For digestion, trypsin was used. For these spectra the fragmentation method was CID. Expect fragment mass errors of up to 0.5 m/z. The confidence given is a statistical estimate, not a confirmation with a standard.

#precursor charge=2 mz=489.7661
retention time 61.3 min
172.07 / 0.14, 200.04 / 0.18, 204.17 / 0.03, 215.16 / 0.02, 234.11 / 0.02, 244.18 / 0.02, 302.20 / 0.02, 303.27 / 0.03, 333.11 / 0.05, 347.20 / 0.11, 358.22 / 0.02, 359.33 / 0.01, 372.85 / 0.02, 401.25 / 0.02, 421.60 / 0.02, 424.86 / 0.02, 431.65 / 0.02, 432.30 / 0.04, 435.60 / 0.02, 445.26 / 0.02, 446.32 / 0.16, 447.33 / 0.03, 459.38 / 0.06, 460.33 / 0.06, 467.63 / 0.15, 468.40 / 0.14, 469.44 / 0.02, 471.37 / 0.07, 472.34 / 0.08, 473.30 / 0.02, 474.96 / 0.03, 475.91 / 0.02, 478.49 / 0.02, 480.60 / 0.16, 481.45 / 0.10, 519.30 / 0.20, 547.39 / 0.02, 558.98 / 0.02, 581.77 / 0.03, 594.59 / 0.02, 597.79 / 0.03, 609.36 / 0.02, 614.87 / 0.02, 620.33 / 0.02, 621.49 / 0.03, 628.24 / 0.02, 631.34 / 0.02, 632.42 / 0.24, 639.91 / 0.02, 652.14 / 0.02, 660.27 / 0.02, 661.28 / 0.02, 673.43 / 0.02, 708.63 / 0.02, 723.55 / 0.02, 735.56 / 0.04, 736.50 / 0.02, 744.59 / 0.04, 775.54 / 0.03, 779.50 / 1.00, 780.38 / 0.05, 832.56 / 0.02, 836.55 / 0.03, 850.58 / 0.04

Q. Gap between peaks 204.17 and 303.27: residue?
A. Measured gap 99.10 versus residue mass 99.07: a match to valine (V).

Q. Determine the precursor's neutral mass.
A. It comes to 977.518 Da, via (m/z − 1.00728) × 2.

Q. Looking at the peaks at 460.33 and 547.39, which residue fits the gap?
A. Gap 87.06: serine (S), residue mass 87.03.

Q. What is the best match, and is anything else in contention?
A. (cam)-AAFLSEVGK
Reliability: strong, 85%

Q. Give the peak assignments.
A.
ion	m/z
a2	172.07
b2	200.04
y2	204.17
y3	303.27
b3	347.20
b4	460.33
parent-H2O^2	480.60
y5	519.30
b5	547.39
y6	632.42
b7	775.54
y7	779.50
y7 M+1	780.38
y8	850.58